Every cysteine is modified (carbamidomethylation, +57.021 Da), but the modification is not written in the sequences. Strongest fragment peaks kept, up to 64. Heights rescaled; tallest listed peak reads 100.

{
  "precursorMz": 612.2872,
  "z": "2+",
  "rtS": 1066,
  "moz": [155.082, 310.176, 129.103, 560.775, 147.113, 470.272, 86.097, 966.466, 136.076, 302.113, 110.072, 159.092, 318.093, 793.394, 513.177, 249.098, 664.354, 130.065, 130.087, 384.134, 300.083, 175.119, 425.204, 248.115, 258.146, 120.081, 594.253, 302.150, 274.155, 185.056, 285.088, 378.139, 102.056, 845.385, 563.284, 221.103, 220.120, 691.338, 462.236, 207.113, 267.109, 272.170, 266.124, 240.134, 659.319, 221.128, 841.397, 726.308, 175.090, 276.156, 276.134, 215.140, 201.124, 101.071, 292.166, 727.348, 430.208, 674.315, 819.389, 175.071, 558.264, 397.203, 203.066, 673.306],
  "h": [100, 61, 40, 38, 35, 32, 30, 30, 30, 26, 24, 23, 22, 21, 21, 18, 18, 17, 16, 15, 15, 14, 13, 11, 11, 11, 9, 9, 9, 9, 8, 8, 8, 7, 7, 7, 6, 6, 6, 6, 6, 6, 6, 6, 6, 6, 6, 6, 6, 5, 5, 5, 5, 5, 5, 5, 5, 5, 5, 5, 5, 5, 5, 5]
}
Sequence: DSDIEGHPTPR (0.99)
Modifications: none; Molecular formula: C50H78N16O20; Precursor error: +1.6 ppm; Explained intensity: 23%; Bond coverage: 7 of 10; Peptide ends: one end was not made by the enzyme
Peaks accounted for: 86.097: imm. L/I, 102.056: imm. E, 110.072: imm. H, 175.071: a2, 175.119: y1, 185.056: b2-H2O, 203.066: b2, 272.170: y2, 300.083: b3-H2O, 318.093: b3, 397.203: y7^2, 470.272: y4, 664.354: y6, 793.394: y7

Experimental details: The protein sample was treated with trypsin for digestion. Fragmentation = HCD.